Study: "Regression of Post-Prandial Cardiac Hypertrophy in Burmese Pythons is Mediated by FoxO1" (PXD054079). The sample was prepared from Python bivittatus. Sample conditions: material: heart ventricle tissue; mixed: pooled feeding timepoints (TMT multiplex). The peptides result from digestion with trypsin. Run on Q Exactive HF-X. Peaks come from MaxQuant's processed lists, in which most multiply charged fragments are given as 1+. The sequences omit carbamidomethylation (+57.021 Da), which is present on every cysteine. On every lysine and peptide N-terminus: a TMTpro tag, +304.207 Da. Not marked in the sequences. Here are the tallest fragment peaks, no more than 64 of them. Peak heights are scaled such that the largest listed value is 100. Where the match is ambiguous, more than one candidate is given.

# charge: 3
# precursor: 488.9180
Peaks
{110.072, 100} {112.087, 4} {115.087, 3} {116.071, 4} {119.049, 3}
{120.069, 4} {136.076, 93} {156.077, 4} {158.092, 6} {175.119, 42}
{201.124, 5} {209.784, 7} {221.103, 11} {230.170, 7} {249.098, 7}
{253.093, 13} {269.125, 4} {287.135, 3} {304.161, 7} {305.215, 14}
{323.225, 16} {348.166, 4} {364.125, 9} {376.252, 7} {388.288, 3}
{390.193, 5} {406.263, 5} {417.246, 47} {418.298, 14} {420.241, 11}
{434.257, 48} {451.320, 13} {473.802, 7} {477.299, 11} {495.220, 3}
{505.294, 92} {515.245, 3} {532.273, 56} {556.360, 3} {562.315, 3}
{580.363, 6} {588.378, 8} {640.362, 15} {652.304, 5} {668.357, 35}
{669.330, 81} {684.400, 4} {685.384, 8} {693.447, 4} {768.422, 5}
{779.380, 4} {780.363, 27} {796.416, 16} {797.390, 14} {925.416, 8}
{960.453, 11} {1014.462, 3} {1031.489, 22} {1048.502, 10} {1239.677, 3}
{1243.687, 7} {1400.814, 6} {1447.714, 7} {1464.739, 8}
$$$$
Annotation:
y1 +R: 175.119
y2 +E: 304.161
y3 +L: 417.246
y4 +D: 532.273
y5 +H: 669.330
y6 +Q: 797.390
y7 +Y: 960.453
y8 +A: 1031.489
b1 +E: 434.257
b2 +A: 505.294
b3 +Y: 668.357
b4 +Q: 796.416
b6 +HD: 1048.502
y1-NH3: 158.092
y2-NH3: 287.135
y4-NH3: 515.245
y5-NH3: 652.304
y6-NH3: 780.363
y6-H2O++: 390.193
y8-NH3: 1014.462
a1: 406.263
a2: 477.299
a3: 640.362
a4: 768.422
precursor: 1464.739
int. HD: 253.093
int. HDLE: 495.220
imm H: 110.072
imm R-NH3: 112.087
imm Y: 136.076
cleaved tag: 305.215
Top candidate: EAYQHDLER
Reliability: 99%
Modified residues: only the fixed ones; Precursor error: -0.5 ppm; Explained intensity: 79%; Backbone bonds with an ion: 8 of 8